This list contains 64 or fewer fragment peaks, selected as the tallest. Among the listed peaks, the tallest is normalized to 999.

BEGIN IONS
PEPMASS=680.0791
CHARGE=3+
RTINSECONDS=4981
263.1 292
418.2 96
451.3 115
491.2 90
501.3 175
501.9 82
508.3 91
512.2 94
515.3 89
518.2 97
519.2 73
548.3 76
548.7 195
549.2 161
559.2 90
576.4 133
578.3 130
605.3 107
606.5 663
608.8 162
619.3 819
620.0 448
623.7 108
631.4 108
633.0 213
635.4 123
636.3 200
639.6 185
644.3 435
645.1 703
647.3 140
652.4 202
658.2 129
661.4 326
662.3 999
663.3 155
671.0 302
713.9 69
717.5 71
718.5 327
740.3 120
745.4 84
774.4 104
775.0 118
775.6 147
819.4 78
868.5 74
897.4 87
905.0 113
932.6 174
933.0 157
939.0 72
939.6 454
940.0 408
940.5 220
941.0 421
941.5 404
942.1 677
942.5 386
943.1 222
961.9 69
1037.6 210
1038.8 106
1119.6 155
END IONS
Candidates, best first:
- [TMTpro]-WLLQRPGVTAPIVGAR, probability 99%
Modified residues: a TMTpro tag on the N-terminus; Formula: C88[13C]7H157N25[15N]2O22; Monoisotopic mass: 2037.2172 Da; Error: -0.8 ppm; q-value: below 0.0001; Protein: L-fuco-beta-pyranose dehydrogenase (KY5_6304c, A0A291QIB2); Residues: 266-281; Measured neutral mass: 2037.215 Da
Peaks accounted for:
y5 515.3
y11 1037.6
y13(2+) 661.4
y15(2+) 774.4
b1 491.2
b3 717.5
b5(2+) 501.3
b7(2+) 578.3
b10(2+) 713.9
b12(2+) 819.4
b13(2+) 868.5
b14(2+) 897.4
b15(2+) 932.6
a2 576.4

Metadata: In terms of species, the sample is from Streptomyces formicae. Recorded for this sample: material: whole-cell biomass; medium: SFM agar; time: 5 days growth. Protease for the digest: trypsin. Peptides were fragmented with CID and the spectra were recorded on Orbitrap Eclipse. The fragment scans are low resolution (about ±0.5 m/z).